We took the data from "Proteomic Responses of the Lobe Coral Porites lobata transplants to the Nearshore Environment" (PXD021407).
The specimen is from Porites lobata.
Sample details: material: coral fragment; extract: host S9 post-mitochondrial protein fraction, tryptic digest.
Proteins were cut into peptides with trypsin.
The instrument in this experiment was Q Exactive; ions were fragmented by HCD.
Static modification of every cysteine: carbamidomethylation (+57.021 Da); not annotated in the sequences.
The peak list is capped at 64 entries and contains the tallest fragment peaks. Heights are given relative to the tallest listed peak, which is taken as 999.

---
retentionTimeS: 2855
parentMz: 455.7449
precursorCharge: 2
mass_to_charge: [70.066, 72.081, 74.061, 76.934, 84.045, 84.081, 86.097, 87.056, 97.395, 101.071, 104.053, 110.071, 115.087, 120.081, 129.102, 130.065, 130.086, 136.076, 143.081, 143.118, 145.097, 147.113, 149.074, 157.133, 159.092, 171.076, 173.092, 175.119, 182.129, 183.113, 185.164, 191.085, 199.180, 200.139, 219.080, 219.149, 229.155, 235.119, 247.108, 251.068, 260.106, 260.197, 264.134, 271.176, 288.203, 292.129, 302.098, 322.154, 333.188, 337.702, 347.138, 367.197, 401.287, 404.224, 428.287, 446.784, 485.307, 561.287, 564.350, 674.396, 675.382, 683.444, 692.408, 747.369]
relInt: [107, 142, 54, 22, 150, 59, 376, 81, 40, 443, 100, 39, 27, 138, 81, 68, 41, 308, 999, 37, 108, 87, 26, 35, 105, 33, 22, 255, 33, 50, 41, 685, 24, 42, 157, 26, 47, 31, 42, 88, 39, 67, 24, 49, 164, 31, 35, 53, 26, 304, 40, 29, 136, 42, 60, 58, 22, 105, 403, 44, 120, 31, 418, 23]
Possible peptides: {"M(ox)AQYLLR": "weak", "M(ox)AQYILR": "weak"}
These differ only by I and L, which have the same mass.
Precursor neutral mass: 909.475 Da
Matched peaks (top candidate): immonium Q-NH3 (84.045), immonium L/I (86.097), immonium Q (101.071), immonium M (104.053), immonium Y (136.076), y1+ (175.119), a2+ (191.085), b2+ (219.080), int QY-CO (264.134), y2-NH3+ (271.176), y2+ (288.203), int QY (292.129), b3+ (347.138), y3+ (401.287), y4+ (564.350), y5-NH3+ (675.382), y5+ (692.408)